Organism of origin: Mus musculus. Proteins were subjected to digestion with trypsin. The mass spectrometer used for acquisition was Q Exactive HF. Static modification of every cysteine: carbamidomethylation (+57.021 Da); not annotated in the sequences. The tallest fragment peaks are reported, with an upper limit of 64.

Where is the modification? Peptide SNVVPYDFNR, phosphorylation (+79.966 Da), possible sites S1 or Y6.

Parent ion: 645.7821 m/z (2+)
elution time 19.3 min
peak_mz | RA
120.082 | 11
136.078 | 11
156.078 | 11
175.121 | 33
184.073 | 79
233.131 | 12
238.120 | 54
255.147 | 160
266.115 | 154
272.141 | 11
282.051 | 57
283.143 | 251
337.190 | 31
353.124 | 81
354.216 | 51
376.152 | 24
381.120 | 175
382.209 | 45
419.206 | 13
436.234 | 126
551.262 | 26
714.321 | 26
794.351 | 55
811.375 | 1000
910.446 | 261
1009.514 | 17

The modification resides on S1; written in full, S(+79.97)NVVPYDFNR. The site that agrees with b3 at 381.120, y6 at 811.375 and y7 at 910.446 is S1 and not Y6.

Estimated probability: 99%
Identified fragments:
175.121: y1
436.234: y3
551.262: y4
714.321: y5
811.375: y6
910.446: y7
1009.514: y8
282.051: b2
381.120: b3
272.141: y2-NH3
419.206: y3-NH3
794.351: y6-NH3
184.073: b2-H3PO4
283.143: b3-H3PO4
382.209: b4-H3PO4
353.124: a3
376.152: int(PYD)
120.082: F immonium
136.078: Y immonium